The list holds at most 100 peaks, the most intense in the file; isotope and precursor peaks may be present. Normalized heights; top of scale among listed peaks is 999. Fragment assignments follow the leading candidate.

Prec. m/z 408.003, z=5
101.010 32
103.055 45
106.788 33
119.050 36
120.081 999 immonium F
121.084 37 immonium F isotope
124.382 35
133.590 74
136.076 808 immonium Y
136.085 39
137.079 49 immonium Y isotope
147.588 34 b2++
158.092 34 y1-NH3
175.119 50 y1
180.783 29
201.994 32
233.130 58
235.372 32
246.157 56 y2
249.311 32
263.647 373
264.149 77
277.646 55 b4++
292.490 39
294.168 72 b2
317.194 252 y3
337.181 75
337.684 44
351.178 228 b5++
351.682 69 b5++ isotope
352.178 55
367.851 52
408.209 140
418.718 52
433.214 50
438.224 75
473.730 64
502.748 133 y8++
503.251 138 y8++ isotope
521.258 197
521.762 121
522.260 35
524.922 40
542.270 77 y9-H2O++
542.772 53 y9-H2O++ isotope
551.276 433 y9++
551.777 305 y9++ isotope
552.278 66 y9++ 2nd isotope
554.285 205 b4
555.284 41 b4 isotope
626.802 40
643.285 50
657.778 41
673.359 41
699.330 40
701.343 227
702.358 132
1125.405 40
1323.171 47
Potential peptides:
1. RHPYFYAPELLFFAAR with a calcium ion in place of two protons (+37.947 Da); the site is not settled: 90%
Measured neutral mass: 2034.979 Da

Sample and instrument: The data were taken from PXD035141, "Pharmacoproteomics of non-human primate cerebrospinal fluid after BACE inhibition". Species of origin: Macaca mulatta. The sample: material: cerebrospinal fluid. Proteins were proteolysed with trypsin. Data were collected with HCD fragmentation on Q Exactive.